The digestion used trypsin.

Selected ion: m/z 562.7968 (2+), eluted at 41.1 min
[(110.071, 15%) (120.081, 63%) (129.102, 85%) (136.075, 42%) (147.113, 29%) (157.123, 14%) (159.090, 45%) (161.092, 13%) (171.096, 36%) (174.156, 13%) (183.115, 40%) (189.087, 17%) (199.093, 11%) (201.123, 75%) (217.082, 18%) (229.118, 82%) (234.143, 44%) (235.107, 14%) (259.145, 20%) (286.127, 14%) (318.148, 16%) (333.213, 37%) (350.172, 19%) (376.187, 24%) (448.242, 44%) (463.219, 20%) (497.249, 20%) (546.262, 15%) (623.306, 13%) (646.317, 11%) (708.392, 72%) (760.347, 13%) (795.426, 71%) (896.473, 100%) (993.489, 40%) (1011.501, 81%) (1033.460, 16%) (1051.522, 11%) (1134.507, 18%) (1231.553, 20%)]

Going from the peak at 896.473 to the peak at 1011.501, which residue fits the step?
gap=115.028; residue=aspartate (D); residue mass=115.027

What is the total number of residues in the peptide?
Residue count: 10.

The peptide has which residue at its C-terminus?
Lysine, written K.

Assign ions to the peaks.
y1 +K 147.11
y2 +S 234.14
y3 +V 333.21
y4 +D 448.24
y6 +FL 708.39
y7 +S 795.43
y8 +T 896.47
y9 +D 1011.50
b2 +LD 229.12
y1-18 129.10
y9-18 993.49
y9-18^2+ 497.25
b5-18 546.26
a2 201.12
int TS-28 161.09
int TS 189.09
int DT 217.08
int SF 235.11
int FLD 376.19
int SFLD 463.22
immonium F 120.08

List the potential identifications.
LDTSFLDVSK, high

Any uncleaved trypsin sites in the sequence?
Zero.

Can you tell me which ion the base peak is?
The annotation at m/z 896.473 is y8, which stands for the last 8 residues (TSFLDVSK), charge 1+.

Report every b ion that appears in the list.
b2.